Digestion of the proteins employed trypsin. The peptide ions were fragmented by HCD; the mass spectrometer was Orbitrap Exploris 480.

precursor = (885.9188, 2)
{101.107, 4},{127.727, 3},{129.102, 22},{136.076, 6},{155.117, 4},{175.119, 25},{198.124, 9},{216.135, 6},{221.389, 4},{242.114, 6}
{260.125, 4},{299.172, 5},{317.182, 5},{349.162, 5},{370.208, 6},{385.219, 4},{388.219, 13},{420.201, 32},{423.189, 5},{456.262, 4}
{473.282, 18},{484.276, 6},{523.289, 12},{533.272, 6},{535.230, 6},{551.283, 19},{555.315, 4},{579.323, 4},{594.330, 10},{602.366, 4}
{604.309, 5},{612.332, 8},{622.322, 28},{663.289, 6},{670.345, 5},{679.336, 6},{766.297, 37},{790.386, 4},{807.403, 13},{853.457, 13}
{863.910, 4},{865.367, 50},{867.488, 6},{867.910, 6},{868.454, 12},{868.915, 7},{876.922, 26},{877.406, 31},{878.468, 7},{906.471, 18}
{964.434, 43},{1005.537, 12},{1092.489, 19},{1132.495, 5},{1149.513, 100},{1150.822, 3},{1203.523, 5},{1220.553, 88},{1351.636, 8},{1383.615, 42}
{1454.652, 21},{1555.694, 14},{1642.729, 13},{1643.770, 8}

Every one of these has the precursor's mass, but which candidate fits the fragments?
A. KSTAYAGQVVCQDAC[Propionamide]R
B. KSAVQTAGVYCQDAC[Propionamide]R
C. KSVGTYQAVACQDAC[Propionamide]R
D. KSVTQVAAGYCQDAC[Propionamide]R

A, sequence KSTAYAGQVVCQDAC[Propionamide]R.

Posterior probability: 0.90
Fragment assignments: 101.107 a1 | 136.076 immonium Y | 175.119 y1 | 198.124 b2-H2O | 216.135 b2 | 242.114 internal-STA-H2O | 260.125 internal-STA | 299.172 b3-H2O | 317.182 b3 | 349.162 y2 | 370.208 b4-H2O | 388.219 b4 | 420.201 y3 | 423.189 internal-STAY | 523.289 a5 | 533.272 b5-H2O | 535.230 y4 | 551.283 b5 | 604.309 b6-H2O | 622.322 b6 | 663.289 y5 | 679.336 b7 | 766.297 y6 | 807.403 b8 | 865.367 y7 | 877.406 precursor-NH3++ | 878.468 a9 | 906.471 b9 | 964.434 y8 | 1005.537 b10 | 1092.489 y9 | 1132.495 y10-NH3 | 1149.513 y10 | 1203.523 y11-NH3 | 1220.553 y11 | 1351.636 b13 | 1383.615 y12 | 1454.652 y13 | 1555.694 y14 | 1642.729 y15